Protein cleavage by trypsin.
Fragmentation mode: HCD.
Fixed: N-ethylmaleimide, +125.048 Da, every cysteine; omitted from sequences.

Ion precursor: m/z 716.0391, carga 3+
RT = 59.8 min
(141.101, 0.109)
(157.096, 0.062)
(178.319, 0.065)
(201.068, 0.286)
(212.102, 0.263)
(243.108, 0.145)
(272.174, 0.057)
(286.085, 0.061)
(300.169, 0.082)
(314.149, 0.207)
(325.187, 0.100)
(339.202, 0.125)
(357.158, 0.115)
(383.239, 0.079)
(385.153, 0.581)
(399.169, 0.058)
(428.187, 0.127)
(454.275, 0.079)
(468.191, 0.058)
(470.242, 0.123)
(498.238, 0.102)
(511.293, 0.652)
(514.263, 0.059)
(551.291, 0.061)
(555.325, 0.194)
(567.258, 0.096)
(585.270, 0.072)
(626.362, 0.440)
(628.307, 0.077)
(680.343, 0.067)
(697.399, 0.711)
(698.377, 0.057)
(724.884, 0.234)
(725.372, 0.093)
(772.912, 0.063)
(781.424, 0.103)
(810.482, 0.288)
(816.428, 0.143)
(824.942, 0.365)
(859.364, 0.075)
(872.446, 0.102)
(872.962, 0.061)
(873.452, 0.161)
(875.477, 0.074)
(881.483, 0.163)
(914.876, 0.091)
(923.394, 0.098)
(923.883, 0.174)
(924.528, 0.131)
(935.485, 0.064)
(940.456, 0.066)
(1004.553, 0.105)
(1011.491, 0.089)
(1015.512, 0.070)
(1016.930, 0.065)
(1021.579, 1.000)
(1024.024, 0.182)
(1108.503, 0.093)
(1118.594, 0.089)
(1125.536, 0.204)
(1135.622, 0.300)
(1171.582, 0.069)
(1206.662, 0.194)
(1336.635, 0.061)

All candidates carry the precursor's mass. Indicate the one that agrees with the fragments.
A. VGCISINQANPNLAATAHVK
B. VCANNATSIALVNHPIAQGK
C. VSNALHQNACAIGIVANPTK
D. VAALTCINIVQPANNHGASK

Final answer: A, VGCISINQANPNLAATAHVK. Matches (b and y ions) = 24 for A, 3 for B, 2 for C and 1 for D.

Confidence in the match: high
Ions assigned: {"y(10)": 1021.58, "y(7)": 697.40, "y(10)^2": 511.29, "b(3)": 385.15, "y(6)": 626.36, "y(16)^2": 824.94, "y(11)": 1135.62, "y(8)": 810.48, "internal-NP": 212.10, "y(14)^2": 724.88, "b(10)": 1125.54, "y(5)": 555.33, "y(12)": 1206.66, "y(19)^2": 1024.02, "y(17)^2": 881.48, "internal-NQ": 243.11, "y(16)-NH3^2": 816.43, "y(9)": 924.53, "internal-NQAN": 428.19, "a(4)": 470.24, "a(3)": 357.16, "y(10)-NH3": 1004.55, "y(15)^2": 781.42, "b(4)": 498.24, "internal-PNL": 325.19, "b(5)-H2O": 567.26, "b(10)-NH3": 1108.50, "y(11)-NH3": 1118.59, "b(9)": 1011.49, "y(4)": 454.28, "y(3)": 383.24, "b(5)": 585.27, "y(19)-NH3^2": 1015.51, "b(6)-H2O": 680.34, "b(8)": 940.46, "y(15)-NH3^2": 772.91, "b(2)": 157.10, "b(12)": 1336.64, "internal-GC": 286.09, "y(17)-NH3^2": 872.96, "internal-GCI": 399.17}